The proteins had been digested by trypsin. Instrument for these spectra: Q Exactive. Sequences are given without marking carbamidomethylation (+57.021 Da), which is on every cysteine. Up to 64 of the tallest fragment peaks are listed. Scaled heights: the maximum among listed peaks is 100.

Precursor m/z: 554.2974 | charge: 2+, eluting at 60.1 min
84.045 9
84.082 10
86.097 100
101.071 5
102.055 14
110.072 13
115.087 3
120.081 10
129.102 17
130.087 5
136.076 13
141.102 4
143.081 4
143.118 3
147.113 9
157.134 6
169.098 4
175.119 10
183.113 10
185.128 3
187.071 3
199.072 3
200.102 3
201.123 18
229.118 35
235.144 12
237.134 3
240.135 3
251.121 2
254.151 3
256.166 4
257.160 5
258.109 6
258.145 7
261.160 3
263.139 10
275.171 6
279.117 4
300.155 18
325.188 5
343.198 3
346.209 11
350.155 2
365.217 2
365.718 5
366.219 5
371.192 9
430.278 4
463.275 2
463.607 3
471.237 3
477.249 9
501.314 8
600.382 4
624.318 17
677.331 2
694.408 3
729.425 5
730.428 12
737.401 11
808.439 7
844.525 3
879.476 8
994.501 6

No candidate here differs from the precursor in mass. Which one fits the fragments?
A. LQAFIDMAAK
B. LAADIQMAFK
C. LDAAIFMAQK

Option C. Matched b and y ions: 2 for A, 8 for B and 12 for C.

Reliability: 99%
Fragment matches:
84.05 Imm-Q-NH3
84.08 Imm-K-NH3
86.10 Imm-L/I
101.07 Imm-Q
115.09 int. AA-CO
120.08 Imm-F
129.10 y1-H2O
130.09 y1-NH3
143.08 int. AA
147.11 y1
157.13 int. AI-CO
185.13 int. AI
187.07 int. DA
200.10 int. AQ
201.12 a2
229.12 b2
251.12 int. FM-CO
256.17 int. AAI
257.16 y2-H2O
258.11 int. DAA
258.15 y2-NH3
261.16 int. IF
275.17 y2
279.12 int. FM
300.16 b3
343.20 a4
346.21 y3
350.16 int. FMA
371.19 b4
477.25 y4
624.32 y5
737.40 y6
808.44 y7
879.48 y8
994.50 y9